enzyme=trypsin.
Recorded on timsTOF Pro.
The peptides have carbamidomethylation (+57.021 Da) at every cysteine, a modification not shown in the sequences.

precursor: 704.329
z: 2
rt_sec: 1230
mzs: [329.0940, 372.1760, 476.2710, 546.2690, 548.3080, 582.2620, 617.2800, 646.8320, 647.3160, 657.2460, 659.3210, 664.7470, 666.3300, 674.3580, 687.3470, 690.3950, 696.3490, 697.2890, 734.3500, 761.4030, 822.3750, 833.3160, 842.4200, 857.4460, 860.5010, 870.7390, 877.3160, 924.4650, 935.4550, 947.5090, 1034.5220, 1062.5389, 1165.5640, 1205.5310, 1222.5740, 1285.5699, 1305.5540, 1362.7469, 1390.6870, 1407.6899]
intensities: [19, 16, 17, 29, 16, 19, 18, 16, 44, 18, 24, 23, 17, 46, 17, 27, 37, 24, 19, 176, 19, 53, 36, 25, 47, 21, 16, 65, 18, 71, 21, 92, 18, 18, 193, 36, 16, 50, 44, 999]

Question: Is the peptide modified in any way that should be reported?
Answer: Yes, specifically deamidation on Q11.

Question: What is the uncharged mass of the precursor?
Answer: The calculation (m/z − 1.00728) × 2 returns 1406.643 Da.

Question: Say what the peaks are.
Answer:
476.2710: y4+
761.4030: y7+
947.5090: y9+
1062.5389: y10+
1222.5740: y11+
647.3160: y12++
833.3160: b8+
1205.5310: y11-NH3+
329.0940: b3-NH3+

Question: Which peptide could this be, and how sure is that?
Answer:
  NACDSVADVSQ(+0.98)LK (fairly confident, 95%)

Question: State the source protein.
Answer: Protein arginine N-methyltransferase domain-containing protein (AM588_10003305, A0A0W8D6I9), residues 41 to 53; the same sequence is also encoded elsewhere (other genes: 3).

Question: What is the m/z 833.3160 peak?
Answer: What appears at m/z 833.3160 is b8+, namely the first 8 residues (NACDSVAD), charge 1+.

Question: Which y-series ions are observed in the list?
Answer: y4, y7, y9, y10, y11 and y12.